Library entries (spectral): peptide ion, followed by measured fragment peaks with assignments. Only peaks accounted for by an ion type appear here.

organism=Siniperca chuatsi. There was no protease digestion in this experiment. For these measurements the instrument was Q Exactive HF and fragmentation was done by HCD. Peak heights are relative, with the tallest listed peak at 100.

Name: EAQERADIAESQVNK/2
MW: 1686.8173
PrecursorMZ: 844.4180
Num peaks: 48
101.07 18 imm. Q
102.06 12 a1+
129.10 73 y1-H2O+
130.09 12 y1-NH3+
147.11 26 y1+
173.09 6 a2+
187.07 13 int AD
201.09 15 b2+
216.10 21 int SQ
243.14 11 y2-H2O+
244.13 26 y2-NH3+
261.16 100 y2+
311.14 6 b3-H2O+
315.17 6 int SQV
360.22 38 y3+
416.18 6 int AESQ
488.29 8 y4+
492.74 12 b9++
557.26 16 b10++
575.31 24 y5+
591.77 6 b11-H2O++
600.78 7 b11++
655.80 7 b12-H2O++
656.30 8 b12-NH3++
686.34 8 y6-H2O+
704.36 8 y6+
775.39 10 y7+
779.89 11 y14++
780.39 12 y14++ isotope
782.34 6 b7-H2O+
800.35 31 b7+
835.41 35 precursor-H2O++
835.91 59 precursor-NH3++
888.47 11 y8+
895.43 10 b8-H2O+
913.44 22 b8+
966.46 6 b9-H2O+
984.47 27 b9+
1095.50 7 b10-H2O+
1113.52 43 b10+
1200.55 20 b11+
1300.61 10 a12+
1310.59 7 b12-H2O+
1328.61 35 b12+
1399.68 23 a13+
1427.67 29 b13+
1541.71 11 b14+
1542.72 15 b14+ isotope
Match confidence: 0.99

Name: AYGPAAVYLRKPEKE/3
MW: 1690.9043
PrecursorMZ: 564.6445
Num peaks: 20
102.06 16 imm. E
136.08 100 imm. Y
148.06 6 y1+
207.11 87 a2+
226.12 18 int GPA
235.11 18 b2+
240.13 11 int PAA
276.16 7 y2+
297.16 9 int GPAA
467.60 16 y12+++
581.33 6 y9++
616.86 14 y10++
630.32 7 b7+
652.38 10 y11++
700.90 11 y12++
701.40 13 y12++ isotope
729.41 51 y13++
899.54 8 y7+
1062.59 15 b10+
1161.65 6 y9+
Match confidence: 0.99